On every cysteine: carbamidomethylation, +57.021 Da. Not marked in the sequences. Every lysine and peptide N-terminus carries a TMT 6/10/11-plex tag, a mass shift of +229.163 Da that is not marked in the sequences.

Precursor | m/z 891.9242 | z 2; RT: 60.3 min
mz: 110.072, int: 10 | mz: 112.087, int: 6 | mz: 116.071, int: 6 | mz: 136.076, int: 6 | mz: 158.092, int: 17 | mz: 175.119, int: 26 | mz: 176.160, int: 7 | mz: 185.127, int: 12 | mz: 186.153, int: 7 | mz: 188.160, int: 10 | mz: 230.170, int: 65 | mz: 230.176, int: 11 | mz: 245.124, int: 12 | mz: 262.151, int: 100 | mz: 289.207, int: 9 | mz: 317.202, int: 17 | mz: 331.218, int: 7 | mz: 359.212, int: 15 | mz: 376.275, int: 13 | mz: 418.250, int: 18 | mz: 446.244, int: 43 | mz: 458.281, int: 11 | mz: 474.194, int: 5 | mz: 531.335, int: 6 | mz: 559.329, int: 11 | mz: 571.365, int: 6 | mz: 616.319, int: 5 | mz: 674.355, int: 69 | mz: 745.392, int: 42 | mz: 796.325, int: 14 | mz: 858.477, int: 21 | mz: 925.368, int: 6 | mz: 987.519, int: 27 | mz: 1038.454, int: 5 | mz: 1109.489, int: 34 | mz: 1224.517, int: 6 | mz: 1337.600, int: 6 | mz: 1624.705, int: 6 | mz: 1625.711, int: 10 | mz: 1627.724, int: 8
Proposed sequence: SEIDALEMSSNDSR
Probability: 99%
From protein: ATP-dependent translocase ABCB1 (ABCB1, P08183)
Residues: 646-659
Organism: Homo sapiens
Order taken from the database: M8-D12
Fragment assignments:
mz: 110.072, int: 10 (unassigned) | mz: 112.087, int: 6 (Imm-R-NH3) | mz: 116.071, int: 6 (unassigned) | mz: 136.076, int: 6 (unassigned) | mz: 158.092, int: 17 (y(1)-NH3+) | mz: 175.119, int: 26 (y(1)+) | mz: 176.160, int: 7 (unassigned) | mz: 185.127, int: 12 (internal AL) | mz: 186.153, int: 7 (unassigned) | mz: 188.160, int: 10 (unassigned) | mz: 230.170, int: 65 (intact tag) | mz: 230.176, int: 11 (unassigned) | mz: 245.124, int: 12 (y(2)-NH3+) | mz: 262.151, int: 100 (y(2)+) | mz: 289.207, int: 9 (a(1)+) | mz: 317.202, int: 17 (b(1)+) | mz: 331.218, int: 7 (unassigned) | mz: 359.212, int: 15 (unassigned) | mz: 376.275, int: 13 (unassigned) | mz: 418.250, int: 18 (a(2)+) | mz: 446.244, int: 43 (b(2)+) | mz: 458.281, int: 11 (unassigned) | mz: 474.194, int: 5 (y(4)-NH3+) | mz: 531.335, int: 6 (a(3)+) | mz: 559.329, int: 11 (b(3)+) | mz: 571.365, int: 6 (unassigned) | mz: 616.319, int: 5 (unassigned) | mz: 674.355, int: 69 (b(4)+) | mz: 745.392, int: 42 (b(5)+) | mz: 796.325, int: 14 (y(7)+) | mz: 858.477, int: 21 (b(6)+) | mz: 925.368, int: 6 (y(8)+) | mz: 987.519, int: 27 (b(7)+) | mz: 1038.454, int: 5 (y(9)+) | mz: 1109.489, int: 34 (y(10)+) | mz: 1224.517, int: 6 (y(11)+) | mz: 1337.600, int: 6 (y(12)+) | mz: 1624.705, int: 6 (unassigned) | mz: 1625.711, int: 10 (unassigned) | mz: 1627.724, int: 8 (unassigned)

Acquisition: Sample species: Homo sapiens. Sample conditions: run type: fraction series; material: cells; fraction: 1. The peptides come from proteins digested with trypsin. The peptide ions were fragmented by HCD; the mass spectrometer was Q Exactive HF.